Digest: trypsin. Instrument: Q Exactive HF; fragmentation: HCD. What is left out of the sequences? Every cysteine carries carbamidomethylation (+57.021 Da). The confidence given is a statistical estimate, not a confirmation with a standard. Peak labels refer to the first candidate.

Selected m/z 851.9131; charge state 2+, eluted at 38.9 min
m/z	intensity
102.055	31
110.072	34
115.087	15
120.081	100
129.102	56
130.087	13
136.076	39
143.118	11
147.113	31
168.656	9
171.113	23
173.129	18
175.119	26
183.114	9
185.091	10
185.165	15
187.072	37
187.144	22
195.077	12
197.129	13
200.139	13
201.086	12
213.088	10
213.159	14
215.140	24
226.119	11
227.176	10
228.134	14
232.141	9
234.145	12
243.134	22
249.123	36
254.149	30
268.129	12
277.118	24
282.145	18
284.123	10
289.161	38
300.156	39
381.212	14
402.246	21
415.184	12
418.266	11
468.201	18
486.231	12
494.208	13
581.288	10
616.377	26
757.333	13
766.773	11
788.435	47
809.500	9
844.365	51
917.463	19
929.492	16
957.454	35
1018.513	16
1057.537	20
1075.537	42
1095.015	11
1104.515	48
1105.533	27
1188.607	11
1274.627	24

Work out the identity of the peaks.
a(1)	102.06
F immonium	120.08
y(1)-H2O	129.10
y(1)-NH3	130.09
y(1)	147.11
b(2)	187.07
y(2)	234.15
b(3)-H2O	282.15
b(3)	300.16
y(3)	381.21
b(5)-H2O	468.20
b(6)-H2O	581.29
y(7)	757.33
y(8)	844.37
y(9)	957.45
y(10)	1104.52
y(12)	1274.63

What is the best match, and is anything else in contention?
* EGLEGLFISSSDSFSK, 99%

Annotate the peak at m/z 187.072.
Peak m/z 187.072 -> b(2): the first 2 residues (EG), charge 1+.